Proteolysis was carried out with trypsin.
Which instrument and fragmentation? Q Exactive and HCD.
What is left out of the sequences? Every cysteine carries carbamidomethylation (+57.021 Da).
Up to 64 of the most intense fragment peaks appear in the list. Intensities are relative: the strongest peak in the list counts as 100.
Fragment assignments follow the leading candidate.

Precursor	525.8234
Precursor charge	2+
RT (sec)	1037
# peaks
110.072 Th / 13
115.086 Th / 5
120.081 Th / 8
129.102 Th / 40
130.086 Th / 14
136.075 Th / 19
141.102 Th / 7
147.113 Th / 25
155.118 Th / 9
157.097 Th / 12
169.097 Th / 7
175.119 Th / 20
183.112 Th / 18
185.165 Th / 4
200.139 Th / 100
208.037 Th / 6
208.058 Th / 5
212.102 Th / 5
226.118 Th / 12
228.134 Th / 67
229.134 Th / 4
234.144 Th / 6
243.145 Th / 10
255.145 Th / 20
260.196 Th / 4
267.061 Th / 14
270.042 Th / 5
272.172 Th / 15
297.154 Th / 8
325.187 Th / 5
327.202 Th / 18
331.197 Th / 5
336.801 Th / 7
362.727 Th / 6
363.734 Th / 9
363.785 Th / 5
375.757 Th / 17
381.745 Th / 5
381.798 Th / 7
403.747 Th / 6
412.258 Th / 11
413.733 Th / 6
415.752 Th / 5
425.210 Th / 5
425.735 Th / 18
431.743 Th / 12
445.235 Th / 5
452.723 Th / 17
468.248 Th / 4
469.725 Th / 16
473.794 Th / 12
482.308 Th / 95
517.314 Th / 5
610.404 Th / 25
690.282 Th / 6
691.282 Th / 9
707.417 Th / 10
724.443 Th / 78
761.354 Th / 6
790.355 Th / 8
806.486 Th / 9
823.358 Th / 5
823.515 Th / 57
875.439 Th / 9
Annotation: y1 +R (175.119), y2 +P (272.172), y4 +PL (482.308), y5 +K (610.404), y6 +N (724.443), y6^2 (362.727), y7 +V (823.515), y7^2 (412.258), b2 +NL (228.134), b3 +V (327.202), y2-17 (255.145), y6-17 (707.417), y7-17 (806.486), y7-17^2 (403.747), b6-17^2 (325.187), a2 (200.139), prec-17^2 (517.314), int(NK) (243.145), b2 isotope (229.134)
Peptide call: NLVNKPLPR
Confidence: 99%
Calculated mass: 1049.6346 Da
Error: -2.2 ppm
Share of listed intensity explained: 56%
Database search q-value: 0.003
Termini: one end was not made by the enzyme